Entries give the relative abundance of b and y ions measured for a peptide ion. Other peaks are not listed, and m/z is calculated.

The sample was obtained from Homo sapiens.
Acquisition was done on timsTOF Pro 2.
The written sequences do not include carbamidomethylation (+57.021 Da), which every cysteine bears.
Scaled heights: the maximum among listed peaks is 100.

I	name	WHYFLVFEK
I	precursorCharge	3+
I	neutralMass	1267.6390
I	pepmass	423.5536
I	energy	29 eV
#mass	rel. int.	Ion
276.1554	40	y2
317.6423	7	b4 2+
324.1455	53	b2
423.2238	75	y3
487.2088	69	b3
522.2922	59	y4
634.2772	54	b4
635.3763	55	y5
747.3613	100	b5
782.4447	37	y6

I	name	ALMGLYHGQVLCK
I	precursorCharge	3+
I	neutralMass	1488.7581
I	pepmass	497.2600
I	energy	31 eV
#mass	rel. int.	Ion
307.1435	85	y2
373.1904	23	b4
420.2275	43	y3
421.2211	71	y7 2+
422.2127	25	b8 2+
486.2420	40	b9 2+
502.7527	28	y8 2+
519.2960	22	y4
559.2948	9	y9 2+
587.8055	29	y10 2+
592.3182	42	b11 2+
647.3545	28	y5
653.3257	100	y11 2+
704.3760	83	y6
709.8678	49	y12 2+
841.4349	90	y7
843.4182	27	b8
971.4767	10	b9
1004.4982	7	y8
1117.5823	34	y9
1174.6038	37	y10

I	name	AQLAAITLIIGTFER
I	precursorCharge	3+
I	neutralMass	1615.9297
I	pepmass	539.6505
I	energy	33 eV
#mass	rel. int.	Ion
226.1186	7	y3 2+
313.1870	10	b3
384.2242	38	b4
451.2299	16	y3
455.2613	10	b5
552.2776	14	y4
568.3453	27	b6
609.2991	100	y5
669.3930	17	b7
722.3832	74	y6
782.4771	9	b8
835.4672	21	y7
895.5612	10	b9
948.5513	17	y8
1049.5990	11	y9
1162.6830	6	y10

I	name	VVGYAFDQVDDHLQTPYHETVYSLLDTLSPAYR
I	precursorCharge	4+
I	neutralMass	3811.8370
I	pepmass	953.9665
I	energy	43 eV
#mass	rel. int.	Ion
256.1656	31	b3
419.2289	36	b4
490.2660	36	b5
506.2722	74	y4
518.2771	45	y9 2+
574.8192	50	y10 2+
593.3042	47	y5
637.3344	9	b6
673.8042	55	b12 2+
706.3882	100	y6
730.3463	18	b13 2+
752.3614	12	b7
794.3755	20	b14 2+
807.4359	24	y7
880.4199	28	b8
922.4629	76	y8
932.9756	41	y16 2+
1014.5073	40	y17 2+
1035.5470	34	y9
1043.4869	35	b18 2+
1063.0337	37	y18 2+
1113.5575	52	y19 2+
1148.6310	62	y10
1177.5868	43	y20 2+
1208.0663	37	b21 2+
1234.1288	37	y21 2+
1235.6631	25	y11
1289.5979	30	b22 2+
1302.6583	36	y22 2+
1333.1139	28	b23 2+
1346.6012	25	b12
1389.6559	26	b24 2+
1398.7263	28	y12
1417.6852	17	y24 2+
1688.7915	18	b15

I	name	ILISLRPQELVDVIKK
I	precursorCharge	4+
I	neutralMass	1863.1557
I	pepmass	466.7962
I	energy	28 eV
#mass	rel. int.	Ion
388.2918	55	y3
602.3872	69	y5
762.9590	52	y13 2+
819.5011	100	y14 2+
1050.6306	63	b9

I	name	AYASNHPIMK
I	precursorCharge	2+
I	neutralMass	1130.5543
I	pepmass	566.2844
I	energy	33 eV
#mass	rel. int.	Ion
278.1533	68	y2
306.1448	5	b3
391.2374	42	y3
393.1768	10	b4
488.2901	100	y4
507.2198	43	b5
625.3490	46	y5
739.3920	53	y6
741.3315	44	b7
826.4240	49	y7
854.4155	41	b8
897.4611	39	y8
985.4560	18	b9
1060.5244	24	y9

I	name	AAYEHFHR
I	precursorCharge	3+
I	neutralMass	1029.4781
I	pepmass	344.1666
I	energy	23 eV
#mass	rel. int.	Ion
298.6562	45	y4 2+
312.1779	39	y2
363.1775	32	y5 2+
444.7092	68	y6 2+
459.2463	98	y3
480.2278	46	y7 2+
596.3052	100	y4
725.3478	66	y5
888.4111	37	y6

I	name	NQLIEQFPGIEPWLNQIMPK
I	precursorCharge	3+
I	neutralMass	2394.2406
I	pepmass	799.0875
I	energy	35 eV
#mass	rel. int.	Ion
243.1088	7	b2
244.1656	26	y2
356.1928	39	b3
365.6995	35	y6 2+
375.2061	30	y3
469.2769	35	b4
488.2901	16	y4
515.2811	39	y8 2+
563.8075	100	y9 2+
598.3195	26	b5
616.3487	19	y5
628.3288	36	y10 2+
713.3816	43	y12 2+
726.3781	46	b6
730.3916	23	y6
761.9080	46	y13 2+
835.4422	37	y14 2+
843.4757	22	y7
873.4465	83	b7
899.4714	22	y15 2+
963.9927	35	y16 2+
970.4993	13	b8
1020.5348	33	y17 2+
1027.5208	23	b9
1029.5551	15	y8
1126.6078	36	y9
1140.6047	22	b10
1255.6504	7	y10
1269.6473	10	b11
1366.7002	3	b12
1425.7559	19	y12
1522.8086	23	y13

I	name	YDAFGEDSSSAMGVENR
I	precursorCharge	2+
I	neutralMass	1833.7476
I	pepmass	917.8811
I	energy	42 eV
#mass	rel. int.	Ion
279.0975	41	b2
289.1619	51	y2
350.1347	96	b3
418.2045	45	y3
497.2031	44	b4
517.2729	42	y4
554.2245	53	b5
574.2944	100	y5
683.2672	48	b6
705.3348	36	y6
776.3719	35	y7
798.2941	21	b7
863.4040	32	y8
885.3261	52	b8
950.4360	27	y9
972.3582	40	b9
1037.4680	61	y10
1059.3901	25	b10
1130.4272	26	b11
1152.4950	45	y11
1261.4678	24	b12
1281.5376	33	y12
1338.5591	34	y13
1417.5576	25	b14
1485.6274	32	y14

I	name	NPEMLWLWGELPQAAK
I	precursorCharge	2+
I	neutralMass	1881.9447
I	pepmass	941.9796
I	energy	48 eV
#mass	rel. int.	Ion
212.1030	22	b2
289.1870	15	y3
341.1456	30	b3
417.2456	13	y4
472.1860	58	b4
514.2984	39	y5
585.2701	100	b5
627.3824	11	y6
756.4250	29	y7
771.3494	29	b6
813.4465	62	y8
884.4335	23	b7
999.5258	49	y9
1070.5128	14	b8
1112.6099	12	y10
1127.5343	9	b9
1298.6892	20	y11
1411.7732	11	y12

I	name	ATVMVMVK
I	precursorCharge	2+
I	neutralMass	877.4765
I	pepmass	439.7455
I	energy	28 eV
#mass	rel. int.	Ion
246.1812	74	y2
377.2217	83	y3
607.3306	68	y5
706.3990	100	y6
807.4467	79	y7